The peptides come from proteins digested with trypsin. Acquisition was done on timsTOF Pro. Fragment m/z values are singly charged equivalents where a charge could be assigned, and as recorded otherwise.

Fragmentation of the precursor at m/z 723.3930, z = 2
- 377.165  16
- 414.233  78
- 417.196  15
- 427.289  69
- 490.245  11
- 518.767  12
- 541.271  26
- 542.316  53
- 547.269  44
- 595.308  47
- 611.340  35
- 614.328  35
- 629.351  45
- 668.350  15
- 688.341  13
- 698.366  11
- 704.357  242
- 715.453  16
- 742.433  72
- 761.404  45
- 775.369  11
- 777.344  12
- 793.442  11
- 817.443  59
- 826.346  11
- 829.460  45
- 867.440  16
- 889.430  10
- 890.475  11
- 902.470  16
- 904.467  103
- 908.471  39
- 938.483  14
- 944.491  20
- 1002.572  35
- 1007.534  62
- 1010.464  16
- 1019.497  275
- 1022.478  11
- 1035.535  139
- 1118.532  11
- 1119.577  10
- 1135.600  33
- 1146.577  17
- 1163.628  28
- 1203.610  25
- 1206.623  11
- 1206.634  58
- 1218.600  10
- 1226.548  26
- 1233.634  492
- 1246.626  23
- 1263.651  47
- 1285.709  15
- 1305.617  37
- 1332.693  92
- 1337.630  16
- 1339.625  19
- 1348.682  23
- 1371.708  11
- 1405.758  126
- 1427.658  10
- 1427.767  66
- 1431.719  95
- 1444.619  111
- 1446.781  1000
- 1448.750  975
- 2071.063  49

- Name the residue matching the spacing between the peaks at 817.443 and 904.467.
  It works out to 87.024, which fits serine (S) (residue mass 87.032).

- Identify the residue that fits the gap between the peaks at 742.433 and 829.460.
  A difference of 87.027 is observed; it matches serine (S), residue mass 87.032.

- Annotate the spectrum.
  y6 = 704.357, y7 +L = 817.443, y8 +S = 904.467, y9 +D = 1019.497, y10 +K[+86.0368] = 1233.634, y11 +V = 1332.693, b3 +IVK[+86.0368] = 427.289, b4 +D = 542.316, b5 +S = 629.351, b6 +L = 742.433, b7 +S = 829.460, b8 +D = 944.491, b5-H2O = 611.340, internal-K[+86.0368]DS = 417.196

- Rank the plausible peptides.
  1) IVK[+86.0368]DSLSDEVVR | 90%

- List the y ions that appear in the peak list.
  y6, y7, y8, y9, y10 and y11.